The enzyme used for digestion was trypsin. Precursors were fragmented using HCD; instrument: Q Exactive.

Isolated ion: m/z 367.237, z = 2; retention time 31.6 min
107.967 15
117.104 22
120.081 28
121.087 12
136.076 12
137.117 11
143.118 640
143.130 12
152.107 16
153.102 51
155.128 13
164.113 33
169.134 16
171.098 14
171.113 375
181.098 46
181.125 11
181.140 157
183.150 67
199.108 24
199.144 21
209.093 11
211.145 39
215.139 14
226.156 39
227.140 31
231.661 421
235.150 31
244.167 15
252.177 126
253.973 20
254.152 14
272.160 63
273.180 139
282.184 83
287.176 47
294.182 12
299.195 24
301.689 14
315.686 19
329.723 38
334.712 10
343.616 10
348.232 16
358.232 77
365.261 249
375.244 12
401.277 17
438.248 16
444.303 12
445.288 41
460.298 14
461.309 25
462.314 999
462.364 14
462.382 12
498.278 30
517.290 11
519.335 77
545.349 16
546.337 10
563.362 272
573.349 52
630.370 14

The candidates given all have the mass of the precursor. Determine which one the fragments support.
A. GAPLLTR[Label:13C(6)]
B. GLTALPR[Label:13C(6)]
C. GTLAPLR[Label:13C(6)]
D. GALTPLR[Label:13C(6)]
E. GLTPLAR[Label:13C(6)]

(E)
How many b and y ions does each candidate match? 2 for A, 7 for B, 4 for C, 1 for D and 9 for E.

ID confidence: 99%
Fragment annotation:
y1: 181.14
y2: 252.18
y3: 365.26
y4: 462.31
y4++: 231.66
y5: 563.36
y5++: 282.18
b2: 171.11
b3: 272.16
y1-NH3: 164.11
y2-NH3: 235.15
y3-NH3: 348.23
y4-H2O: 444.30
y4-NH3: 445.29
y5-H2O: 545.35
y5-NH3: 546.34
y5-H2O++: 273.18
y6-H2O++: 329.72
b2-H2O: 153.10
b3-H2O: 254.15
a2: 143.12
a3: 244.17
prec-H2O++: 358.23
int(TP-H2O): 181.10
int(PL-CO): 183.15
int(TP): 199.11
int(PL): 211.15
int(LT): 215.14